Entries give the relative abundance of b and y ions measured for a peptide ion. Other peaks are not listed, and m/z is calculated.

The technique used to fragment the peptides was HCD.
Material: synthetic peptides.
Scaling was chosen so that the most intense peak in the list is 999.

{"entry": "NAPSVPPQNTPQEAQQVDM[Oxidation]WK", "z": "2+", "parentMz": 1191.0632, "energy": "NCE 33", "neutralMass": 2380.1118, "peakList": [[147.113, 81, "y1"], [186.087, 137, "b2"], [333.192, 107, "y2"], [370.172, 87, "b4"], [469.241, 78, "b5"], [595.254, 119, "y4"], [908.420, 116, "y15²⁺"], [956.947, 999, "y16²⁺"], [1375.631, 204, "y11"], [1912.886, 225, "y16"]]}

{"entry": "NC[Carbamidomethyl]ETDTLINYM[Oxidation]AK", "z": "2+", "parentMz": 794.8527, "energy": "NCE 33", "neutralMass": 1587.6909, "peakList": [[147.113, 785, "y1"], [218.150, 208, "y2"], [365.185, 470, "y3"], [528.249, 363, "y4"], [642.292, 999, "y5"], [755.376, 846, "y6"], [868.460, 275, "y7"], [969.507, 366, "y8"], [1084.534, 463, "y9"], [1185.582, 502, "y10"], [1314.625, 302, "y11"]]}

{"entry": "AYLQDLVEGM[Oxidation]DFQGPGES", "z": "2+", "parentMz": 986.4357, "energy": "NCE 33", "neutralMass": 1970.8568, "peakList": [[235.108, 544, "b2"], [348.192, 344, "b3"], [389.167, 999, "y4"], [446.188, 947, "y5"], [574.247, 313, "y6"], [591.277, 388, "b5"], [704.361, 203, "b6"], [803.430, 158, "b7"]]}

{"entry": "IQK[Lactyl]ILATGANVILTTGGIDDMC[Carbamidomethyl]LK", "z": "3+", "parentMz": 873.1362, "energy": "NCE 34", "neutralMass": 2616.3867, "peakList": [[147.113, 224, "y1"], [242.150, 408, "b2"], [260.197, 160, "y2"], [334.721, 23, "b5²⁺"], [420.763, 38, "b7²⁺"], [442.266, 999, "b3"], [449.274, 31, "b8²⁺"], [484.792, 98, "b9²⁺"], [541.814, 36, "b10²⁺"], [555.350, 352, "b4"], [591.348, 215, "b11²⁺"], [647.890, 30, "b12²⁺"], [668.434, 229, "b5"], [739.471, 210, "b6"], [840.519, 127, "b7"], [897.540, 156, "b8"], [951.427, 100, "y8"], [968.578, 187, "b9"], [1008.449, 332, "y9"], [1082.620, 198, "b10"], [1181.689, 178, "b11"]]}

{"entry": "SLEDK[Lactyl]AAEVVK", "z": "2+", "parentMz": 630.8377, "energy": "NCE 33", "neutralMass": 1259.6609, "peakList": [[147.113, 480, "y1"], [201.123, 940, "b2"], [246.181, 338, "y2"], [330.166, 147, "b3"], [345.250, 236, "y3"], [408.745, 62, "y7²⁺"], [445.193, 176, "b4"], [474.292, 206, "y4"], [545.329, 514, "y5"], [616.366, 835, "y6"], [645.309, 29, "b5"], [816.483, 361, "y7"], [931.509, 764, "y8"], [1060.552, 999, "y9"]]}

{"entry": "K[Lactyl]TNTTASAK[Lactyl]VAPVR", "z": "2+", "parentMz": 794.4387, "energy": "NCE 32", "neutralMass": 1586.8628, "peakList": [[175.119, 188, "y1"], [302.171, 770, "b2"], [371.240, 735, "y3"], [416.214, 338, "b3"], [424.211, 19, "b8²⁺"], [442.277, 781, "y4"], [517.262, 198, "b4"], [524.269, 1, "b9²⁺"], [541.346, 315, "y5"], [618.309, 23, "b5"], [689.346, 14, "b6"], [707.383, 3, "b13²⁺"], [741.462, 317, "y6"], [812.499, 310, "y7"], [847.416, 28, "b8"], [899.531, 914, "y8"], [970.568, 999, "y9"], [1047.532, 11, "b9"], [1071.616, 771, "y10"], [1172.663, 490, "y11"], [1217.637, 5, "b11"], [1286.706, 808, "y12"], [1387.754, 245, "y13"]]}

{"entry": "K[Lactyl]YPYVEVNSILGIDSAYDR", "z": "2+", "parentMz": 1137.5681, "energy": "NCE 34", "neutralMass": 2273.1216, "peakList": [[175.119, 778, "y1"], [290.146, 80, "y2"], [364.187, 327, "b2"], [453.209, 72, "y3"], [461.239, 269, "b3"], [505.251, 78, "y9²⁺"], [611.278, 999, "y5"], [723.371, 91, "b5"], [726.305, 326, "y6"], [839.389, 105, "y7"], [896.411, 898, "y8"], [1009.495, 792, "y9"], [1122.579, 385, "y10"], [1209.611, 444, "y11"], [1323.654, 836, "y12"], [1422.722, 480, "y13"], [1551.765, 687, "y14"], [1650.833, 200, "y15"], [1910.949, 332, "y17"]]}

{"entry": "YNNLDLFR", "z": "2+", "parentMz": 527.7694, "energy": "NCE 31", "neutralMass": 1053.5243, "peakList": [[175.119, 999, "y1"], [278.114, 512, "b2"], [322.187, 289, "y2"], [332.195, 47, "y5²⁺"], [389.216, 66, "y6²⁺"], [392.156, 176, "b3"], [435.271, 453, "y3"], [446.238, 4, "y7²⁺"], [550.298, 466, "y4"], [620.267, 14, "b5"], [663.382, 503, "y5"], [777.425, 775, "y6"], [891.468, 559, "y7"]]}

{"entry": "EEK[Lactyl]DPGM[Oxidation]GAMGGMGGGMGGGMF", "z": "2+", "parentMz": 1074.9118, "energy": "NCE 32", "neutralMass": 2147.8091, "peakList": [[166.086, 306, "y1"], [297.127, 794, "y2"], [411.170, 191, "y4"], [459.209, 725, "b3"], [468.191, 303, "y5"], [574.235, 629, "b4"], [596.236, 90, "b11²⁺"], [599.232, 274, "y6"], [656.253, 225, "y7"], [671.288, 28, "b5"], [690.267, 114, "b13²⁺"], [713.275, 100, "y8"], [747.289, 215, "b15²⁺"], [770.296, 999, "y9"], [775.800, 105, "b16²⁺"], [841.320, 63, "b17²⁺"], [898.341, 72, "b19²⁺"], [901.336, 230, "y10"], [958.358, 273, "y11"], [992.372, 93, "b21²⁺"], [1003.404, 688, "b9"], [1015.379, 446, "y12"], [1134.444, 127, "b10"], [1146.420, 213, "y13"], [1191.466, 68, "b11"], [1217.457, 20, "y14"], [1248.487, 68, "b12"], [1274.479, 80, "y15"], [1379.528, 245, "b13"], [1478.535, 84, "y17"], [1493.571, 18, "b15"], [1575.588, 516, "y18"]]}

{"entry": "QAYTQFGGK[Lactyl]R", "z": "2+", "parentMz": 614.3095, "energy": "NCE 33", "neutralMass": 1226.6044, "peakList": [[175.119, 179, "y1"], [200.103, 234, "b2"], [318.677, 9, "y5²⁺"], [363.166, 175, "b3"], [375.235, 40, "y2"], [382.706, 20, "y6²⁺"], [432.257, 101, "y3"], [433.230, 15, "y7²⁺"], [464.214, 33, "b4"], [489.278, 720, "y4"], [550.280, 6, "y9²⁺"], [636.346, 999, "y5"], [764.405, 498, "y6"], [865.453, 788, "y7"], [1028.516, 908, "y8"], [1099.553, 164, "y9"]]}

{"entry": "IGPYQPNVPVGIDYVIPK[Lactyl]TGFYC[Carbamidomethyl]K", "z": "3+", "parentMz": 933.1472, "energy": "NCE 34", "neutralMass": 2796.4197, "peakList": [[147.113, 150, "y1"], [171.113, 161, "b2"], [268.166, 189, "b3"], [431.229, 82, "b4"], [559.287, 420, "b5"], [674.297, 80, "y5"], [869.452, 999, "b8"], [916.469, 62, "y15²⁺"], [966.504, 76, "b9"], [1065.573, 228, "b10"], [1122.594, 219, "b11"], [1164.617, 103, "b21²⁺"], [1235.678, 92, "b12"], [1314.164, 151, "y22²⁺"], [1350.705, 394, "b13"], [1513.769, 76, "b14"]]}

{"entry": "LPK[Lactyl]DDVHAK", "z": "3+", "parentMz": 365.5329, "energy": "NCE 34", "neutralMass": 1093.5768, "peakList": [[147.113, 515, "y1"], [178.108, 455, "y3²⁺"], [211.144, 60, "b2"], [218.150, 799, "y2"], [227.642, 397, "y4²⁺"], [285.156, 36, "y5²⁺"], [321.161, 23, "b5²⁺"], [342.669, 37, "y6²⁺"], [355.209, 999, "y3"], [411.260, 80, "b3"], [442.727, 84, "y7²⁺"], [454.277, 287, "y4"], [491.254, 133, "y8²⁺"], [526.287, 45, "b4"], [569.304, 190, "y5"], [641.314, 98, "b5"], [684.331, 377, "y6"], [884.447, 337, "y7"]]}

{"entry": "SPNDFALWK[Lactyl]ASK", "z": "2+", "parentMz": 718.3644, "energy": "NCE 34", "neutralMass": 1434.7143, "peakList": [[147.113, 559, "y1"], [185.092, 462, "b2"], [234.145, 529, "y2"], [299.135, 88, "b3"], [305.182, 585, "y3"], [414.162, 573, "b4"], [505.298, 735, "y4"], [561.230, 109, "b5"], [632.267, 164, "b6"], [674.848, 188, "y11²⁺"], [691.377, 999, "y5"], [804.461, 857, "y6"], [875.499, 902, "y7"], [1022.567, 497, "y8"], [1137.594, 469, "y9"], [1251.637, 506, "y10"], [1289.616, 107, "b11"]]}

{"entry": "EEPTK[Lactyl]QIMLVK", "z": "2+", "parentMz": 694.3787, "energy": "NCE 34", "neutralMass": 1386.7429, "peakList": [[147.113, 528, "y1"], [246.181, 351, "y2"], [259.092, 214, "b2"], [359.265, 200, "y3"], [466.286, 39, "y7²⁺"], [490.306, 329, "y4"], [516.810, 65, "y8²⁺"], [565.336, 999, "y9²⁺"], [603.390, 229, "y5"], [731.448, 292, "y6"], [931.565, 371, "y7"], [1032.612, 375, "y8"], [1129.665, 455, "y9"]]}